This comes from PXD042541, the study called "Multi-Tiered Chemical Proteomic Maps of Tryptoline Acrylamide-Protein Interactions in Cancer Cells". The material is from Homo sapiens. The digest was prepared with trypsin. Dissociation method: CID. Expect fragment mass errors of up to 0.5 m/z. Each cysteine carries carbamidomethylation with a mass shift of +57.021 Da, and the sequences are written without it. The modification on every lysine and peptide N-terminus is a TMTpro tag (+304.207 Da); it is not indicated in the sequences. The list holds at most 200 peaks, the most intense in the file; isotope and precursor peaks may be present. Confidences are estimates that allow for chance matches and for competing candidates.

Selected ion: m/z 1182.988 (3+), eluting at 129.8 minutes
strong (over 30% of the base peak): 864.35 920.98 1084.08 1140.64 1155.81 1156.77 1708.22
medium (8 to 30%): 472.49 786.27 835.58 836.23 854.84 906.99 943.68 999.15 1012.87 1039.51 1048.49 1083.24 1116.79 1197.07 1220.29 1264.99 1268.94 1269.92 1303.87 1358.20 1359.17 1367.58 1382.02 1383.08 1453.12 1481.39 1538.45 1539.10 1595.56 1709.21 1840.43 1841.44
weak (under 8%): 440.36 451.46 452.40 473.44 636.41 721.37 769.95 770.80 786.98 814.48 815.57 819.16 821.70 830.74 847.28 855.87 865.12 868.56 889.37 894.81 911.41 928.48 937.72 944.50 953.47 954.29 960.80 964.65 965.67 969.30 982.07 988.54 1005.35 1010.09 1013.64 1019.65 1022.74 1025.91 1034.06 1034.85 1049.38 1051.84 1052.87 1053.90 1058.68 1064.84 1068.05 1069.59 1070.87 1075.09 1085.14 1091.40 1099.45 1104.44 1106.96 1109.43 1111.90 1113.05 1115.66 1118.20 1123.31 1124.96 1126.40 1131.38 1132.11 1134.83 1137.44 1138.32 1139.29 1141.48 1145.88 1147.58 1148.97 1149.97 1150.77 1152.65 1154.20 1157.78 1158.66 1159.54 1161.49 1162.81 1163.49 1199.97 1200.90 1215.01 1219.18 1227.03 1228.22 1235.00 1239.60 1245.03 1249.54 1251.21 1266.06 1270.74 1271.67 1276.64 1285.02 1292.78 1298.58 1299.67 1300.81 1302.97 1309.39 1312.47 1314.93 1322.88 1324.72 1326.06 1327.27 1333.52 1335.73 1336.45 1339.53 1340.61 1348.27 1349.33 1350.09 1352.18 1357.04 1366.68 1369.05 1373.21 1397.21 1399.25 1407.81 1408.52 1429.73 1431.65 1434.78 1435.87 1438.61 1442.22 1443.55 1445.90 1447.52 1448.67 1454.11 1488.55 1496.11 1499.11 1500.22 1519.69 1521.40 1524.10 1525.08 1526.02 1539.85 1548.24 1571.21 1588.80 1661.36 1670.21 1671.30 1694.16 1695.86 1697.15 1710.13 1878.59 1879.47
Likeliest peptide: RPLSASLGQLNEVGLPSAAILPDEGAVDLPSR
How sure: 0.90
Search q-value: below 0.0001 | Protein's organism: Homo sapiens | Neutral mass: 3545.942 Da | Order not shown by the fragments: R1-Q9, L10-E12, P16-S17, G25-D28, L29-R32
Assignments: 472.49 y4, 473.44 y4 13C, 786.27 b12²⁺, 854.84 y17²⁺, 864.35 b14²⁺, 920.98 b15²⁺, 943.68 y9, 944.50 y9 13C, 1012.87 b17²⁺ or b7-NH3, 1039.51 b18-H2O²⁺, 1048.49 b18²⁺, 1058.68 y10, 1084.08 b19²⁺, 1140.64 b20²⁺, 1155.81 y11, 1156.77 y11 13C, 1197.07 b21²⁺, 1215.01 b9, 1268.94 y12, 1269.92 y12 13C, 1367.58 b24²⁺, 1382.02 y13, 1383.08 y13 13C, 1453.12 y14, 1454.11 y14 13C, 1524.10 y15, 1525.08 y15 13C, 1538.45 b28²⁺, 1571.21 b12, 1670.21 b13, 1671.30 b13 13C, 1708.22 y17, 1840.43 b15, 1841.44 b15 13C